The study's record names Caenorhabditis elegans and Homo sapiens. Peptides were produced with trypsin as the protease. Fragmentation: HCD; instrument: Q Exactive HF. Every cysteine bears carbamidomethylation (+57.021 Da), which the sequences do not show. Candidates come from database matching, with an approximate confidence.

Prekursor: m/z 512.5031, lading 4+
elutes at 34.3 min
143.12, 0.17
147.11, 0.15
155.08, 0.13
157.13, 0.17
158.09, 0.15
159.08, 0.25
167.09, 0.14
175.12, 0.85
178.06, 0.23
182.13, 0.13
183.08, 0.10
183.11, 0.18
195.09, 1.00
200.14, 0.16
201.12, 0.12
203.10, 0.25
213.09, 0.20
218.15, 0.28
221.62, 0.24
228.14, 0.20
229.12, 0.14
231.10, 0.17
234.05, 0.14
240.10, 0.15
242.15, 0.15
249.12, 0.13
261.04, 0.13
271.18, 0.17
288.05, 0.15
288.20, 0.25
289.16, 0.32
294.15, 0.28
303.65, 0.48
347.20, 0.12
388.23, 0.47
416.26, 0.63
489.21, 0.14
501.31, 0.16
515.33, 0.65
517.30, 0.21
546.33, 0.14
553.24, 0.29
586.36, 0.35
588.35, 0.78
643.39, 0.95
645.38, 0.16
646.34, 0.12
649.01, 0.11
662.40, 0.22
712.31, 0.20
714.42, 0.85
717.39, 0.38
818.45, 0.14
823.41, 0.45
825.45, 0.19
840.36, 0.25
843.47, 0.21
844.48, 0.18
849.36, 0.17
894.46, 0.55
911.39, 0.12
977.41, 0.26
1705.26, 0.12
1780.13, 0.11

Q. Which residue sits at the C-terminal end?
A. Arginine, written R.

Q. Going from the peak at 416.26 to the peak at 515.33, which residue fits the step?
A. gap=99.07; residue=valine (V); residue mass=99.07

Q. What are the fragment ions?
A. 175.12 (y1), 288.20 (y2), 416.26 (y3), 515.33 (y4), 586.36 (y5), 643.39 (y6), 714.42 (y7), 843.47 (y8), 195.09 (b2), 294.15 (b3), 849.36 (b8), 977.41 (b9), 489.21 (b9²⁺), 553.24 (b10²⁺), 158.09 (y1-NH3), 271.18 (y2-NH3), 825.45 (y8-H2O), 167.09 (a2), 200.14 (QV-CO internal), 201.12 (VE-CO internal), 228.14 (QV internal), 229.12 (VE internal)

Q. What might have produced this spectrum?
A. GHVSSHDEQQVEAGAVQLR (very high)

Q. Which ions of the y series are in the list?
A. y1, y2, y3, y4, y5, y6, y7 and y8.

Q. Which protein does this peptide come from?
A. A-kinase anchor protein 1, mitochondrial (AKAP1, Q92667, Homo sapiens), residues 31 to 49.

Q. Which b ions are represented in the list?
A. b2, b3, b8, b9 and b10.

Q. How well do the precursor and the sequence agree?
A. The theoretical value, m/z 512.5042, yields a relative error of -2.2 ppm.